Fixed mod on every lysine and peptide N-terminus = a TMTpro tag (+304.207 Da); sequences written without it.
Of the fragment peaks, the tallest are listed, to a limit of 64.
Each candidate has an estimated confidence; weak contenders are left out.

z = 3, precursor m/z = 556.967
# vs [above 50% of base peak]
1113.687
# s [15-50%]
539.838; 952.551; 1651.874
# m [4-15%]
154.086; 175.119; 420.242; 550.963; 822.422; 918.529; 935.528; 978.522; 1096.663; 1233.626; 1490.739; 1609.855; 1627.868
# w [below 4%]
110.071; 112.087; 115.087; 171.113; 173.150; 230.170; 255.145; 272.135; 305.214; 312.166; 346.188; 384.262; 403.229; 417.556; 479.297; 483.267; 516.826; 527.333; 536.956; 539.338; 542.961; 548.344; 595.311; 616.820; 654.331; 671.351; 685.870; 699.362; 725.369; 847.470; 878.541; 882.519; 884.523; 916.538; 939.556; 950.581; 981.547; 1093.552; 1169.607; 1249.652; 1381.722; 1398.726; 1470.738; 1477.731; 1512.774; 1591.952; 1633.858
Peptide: DRDRPAGGGPGGPR 99%
Modified residues: only the fixed ones; Molecular formula: C62[13C]7H114N24[15N]2O22; Calculated monoisotopic mass: 1667.8777 Da; Matched intensity: 21%; Bond coverage: 9 of 13; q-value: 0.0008; From protein: E3 ubiquitin-protein ligase ZNRF2 (Znrf2, Q71FD5); Taxon: Mus musculus; Order taken from the database: P10-G12
Labelled peaks:
175.12  y1 +R
483.27  y5
654.33  y8 +GGG
725.37  y9 +A
822.42  y10 +P
978.52  y11 +R
1093.55  y12 +D
1249.65  y13 +R
420.24  b1 +D
346.19  b3(2+) +RD
847.47  b4 +R
699.36  b12(2+)
255.15  y2-17
312.17  y3-17
616.82  y13-17(2+)
1169.61  b9-17
548.34  a2
550.96  precursor-18(3+)
112.09  imm R-17
305.21  intact tag

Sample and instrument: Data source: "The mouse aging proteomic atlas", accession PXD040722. organism=Mus musculus. Sample conditions: strain: C57BL/6J; genotype: wild type; mixed in run: ages 6, 15, 24 and 30 months. Enzymatic digestion was performed using trypsin. The instrument used was Orbitrap Fusion Lumos.